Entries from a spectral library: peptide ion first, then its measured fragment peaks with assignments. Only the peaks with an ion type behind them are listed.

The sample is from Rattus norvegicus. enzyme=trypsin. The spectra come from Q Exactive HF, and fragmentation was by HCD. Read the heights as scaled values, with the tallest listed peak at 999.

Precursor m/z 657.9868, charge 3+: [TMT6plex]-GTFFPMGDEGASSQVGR
101.072: 112 = imm Q,
102.055: 122 = imm E,
120.081: 489 = imm F,
175.119: 367 = y1,
230.171: 431 = cleaved tag,
232.141: 106 = y2,
388.240: 110 = b2,
401.149: 211 = int. PMGD,
535.309: 522 = b3,
546.300: 173 = y5,
633.333: 304 = y6,
654.382: 293 = a4,
682.378: 999 = b4,
704.371: 117 = y7,
761.392: 375 = y8,
890.433: 134 = y9,
1062.482: 187 = y11
Confidence: very high

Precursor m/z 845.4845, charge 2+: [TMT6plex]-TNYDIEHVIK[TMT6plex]
230.170: 759 = cleaved tag,
331.219: 282 = b1,
376.276: 999 = y1,
445.260: 101 = b2,
489.360: 771 = y2,
551.771: 102 = b7 2+,
552.276: 138 = b7 2+ 13C,
588.431: 358 = y3,
608.318: 146 = b3,
723.353: 783 = b4,
725.489: 342 = y4,
836.968: 333 = precursor-NH3 2+,
854.535: 307 = y5,
965.489: 551 = b6,
967.614: 369 = y6,
1082.656: 201 = y7,
1102.536: 403 = b7,
1201.612: 330 = b8
Confidence: very high

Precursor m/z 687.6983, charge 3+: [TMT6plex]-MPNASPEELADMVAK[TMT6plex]
102.056: 65 = imm E,
104.053: 79 = imm M,
199.109: 61 = int. PE-CO,
227.103: 230 = int. PE,
230.171: 351 = cleaved tag,
300.156: 82 = int. LAD,
356.146: 529 = int. PEE,
361.210: 129 = b1,
376.276: 568 = y1,
447.314: 999 = y2,
469.232: 53 = int. PEEL,
546.382: 503 = y3,
572.305: 59 = b3,
643.340: 168 = b4,
655.296: 161 = int. PEELAD,
677.423: 171 = y4,
712.368: 128 = b5-H2O,
730.376: 987 = b5,
792.450: 339 = y5,
863.489: 156 = y6,
956.472: 145 = b7,
1085.516: 369 = b8,
1384.663: 67 = b11
Confidence: very high

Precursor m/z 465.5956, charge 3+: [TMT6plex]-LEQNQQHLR
101.072: 539 = imm Q,
110.072: 710 = imm H,
112.087: 175 = imm R-NH3,
158.092: 162 = y1-NH3,
175.118: 999 = y1,
213.133: 155 = y3 2+,
230.170: 627 = cleaved tag,
288.202: 469 = y2,
332.679: 210 = y5-NH3 2+,
343.255: 664 = b1,
425.263: 777 = y3,
459.922: 254 = precursor-NH3 3+,
460.256: 272 = precursor-NH3 3+ 13C,
472.298: 987 = b2,
536.289: 171 = y4-NH3,
553.321: 552 = y4,
600.356: 656 = b3,
664.356: 265 = y5-NH3,
681.371: 197 = y5,
714.401: 367 = b4
Confidence: very high